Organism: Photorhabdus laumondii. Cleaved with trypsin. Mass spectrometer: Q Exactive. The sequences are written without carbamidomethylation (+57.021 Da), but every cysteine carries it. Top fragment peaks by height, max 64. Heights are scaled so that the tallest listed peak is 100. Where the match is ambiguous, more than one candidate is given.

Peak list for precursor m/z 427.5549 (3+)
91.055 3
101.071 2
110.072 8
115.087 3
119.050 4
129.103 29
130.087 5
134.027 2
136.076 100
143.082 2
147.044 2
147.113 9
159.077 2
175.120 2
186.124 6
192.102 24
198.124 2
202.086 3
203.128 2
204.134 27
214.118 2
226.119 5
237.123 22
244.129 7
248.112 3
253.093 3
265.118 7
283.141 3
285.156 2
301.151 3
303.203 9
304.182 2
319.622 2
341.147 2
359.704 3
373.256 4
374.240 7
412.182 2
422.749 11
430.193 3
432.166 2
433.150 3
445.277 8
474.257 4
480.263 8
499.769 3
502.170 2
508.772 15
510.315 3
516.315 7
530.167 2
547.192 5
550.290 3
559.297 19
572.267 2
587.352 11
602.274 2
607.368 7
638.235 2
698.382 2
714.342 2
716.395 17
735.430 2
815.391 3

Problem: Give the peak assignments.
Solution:
- 115.087: int AA-CO
- 129.103: y1-H2O
- 130.087: y1-NH3
- 136.076: imm Y
- 143.082: int AA
- 147.113: y1
- 159.077: int TG
- 186.124: y2-H2O
- 204.134: y2
- 214.118: int AAA
- 237.123: a2
- 244.129: int N(+0.98)K
- 265.118: b2
- 285.156: int AAAA
- 301.151: int GN(+0.98)K
- 303.203: y3
- 374.240: y4
- 422.749: y9 2+
- 430.193: int GN(+0.98)KE
- 445.277: y5
- 480.263: y10 2+
- 499.769: y11-H2O 2+
- 508.772: y11 2+
- 516.315: y6
- 550.290: y12-H2O 2+
- 559.297: y12 2+
- 587.352: y7
- 698.382: y8-H2O
- 716.395: y8

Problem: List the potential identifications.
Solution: YTGN(+0.98)KEAAAAVGK
Chance of being right: 0.99

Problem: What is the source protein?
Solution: Large ribosomal subunit protein uL18 (rplR, Q7MYG7), residues 64 to 76.

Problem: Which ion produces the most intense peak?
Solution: m/z 136.076 is labelled imm Y, which refers to the immonium ion of tyrosine.

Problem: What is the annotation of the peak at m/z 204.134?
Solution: mz=204.134; ion=y2; description=the last 2 residues (GK), charge 1+